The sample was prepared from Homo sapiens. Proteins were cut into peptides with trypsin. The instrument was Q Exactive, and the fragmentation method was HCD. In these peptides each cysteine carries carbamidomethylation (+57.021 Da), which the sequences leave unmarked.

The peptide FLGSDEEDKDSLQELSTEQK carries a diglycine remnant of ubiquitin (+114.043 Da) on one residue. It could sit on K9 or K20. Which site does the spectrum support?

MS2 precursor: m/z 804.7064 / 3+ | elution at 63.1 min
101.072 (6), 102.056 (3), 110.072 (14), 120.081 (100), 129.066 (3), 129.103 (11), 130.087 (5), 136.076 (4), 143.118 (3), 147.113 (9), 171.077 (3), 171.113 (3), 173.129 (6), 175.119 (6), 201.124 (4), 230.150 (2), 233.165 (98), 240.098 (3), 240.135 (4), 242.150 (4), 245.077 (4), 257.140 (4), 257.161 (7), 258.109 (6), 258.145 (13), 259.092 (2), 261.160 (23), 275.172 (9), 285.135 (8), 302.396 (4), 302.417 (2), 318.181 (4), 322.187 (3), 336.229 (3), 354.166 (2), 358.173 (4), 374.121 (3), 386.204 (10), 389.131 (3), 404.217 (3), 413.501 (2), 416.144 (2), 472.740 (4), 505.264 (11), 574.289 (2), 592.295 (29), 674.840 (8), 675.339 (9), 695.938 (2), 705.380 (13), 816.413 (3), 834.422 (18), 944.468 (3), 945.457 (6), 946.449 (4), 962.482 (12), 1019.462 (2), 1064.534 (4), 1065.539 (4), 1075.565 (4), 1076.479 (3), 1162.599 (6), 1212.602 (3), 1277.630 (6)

K9 bears the modification, and the peptide is FLGSDEEDK[GG]DSLQELSTEQK. Localization to K9 is in line with y5 at 592.295, y6 at 705.380 and y7 at 834.422; localization to K20 is not.

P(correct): 99%
Assignments: immonium Q at 101.072 | immonium E at 102.056 | immonium F at 120.081 | y1-H2O at 129.103 | y1-NH3 at 130.087 | internal LG-CO at 143.118 | y1 at 147.113 | internal LG at 171.113 | internal SL-CO at 173.129 | internal SL at 201.124 | a2 at 233.165 | internal QE-H2O at 240.098 | internal LQ at 242.150 | internal DE at 245.077 | y2-H2O at 257.161 | internal QE at 258.109 | y2-NH3 at 258.145 | internal EE at 259.092 | b2 at 261.160 | y2 at 275.172 | b3 at 318.181 | internal DK[GG] at 358.173 | internal DEE at 374.121 | y3-H2O at 386.204 | internal GSDE at 389.131 | y3 at 404.217 | y8-H2O(2+) at 472.740 | y4 at 505.264 | y5-H2O at 574.289 | y5 at 592.295 | y6 at 705.380 | y7-H2O at 816.413 | y7 at 834.422 | y8-H2O at 944.468 | y8-NH3 at 945.457 | y8 at 962.482 | y9 at 1075.565 | y18(2+) at 1076.479 | y10 at 1162.599 | y11 at 1277.630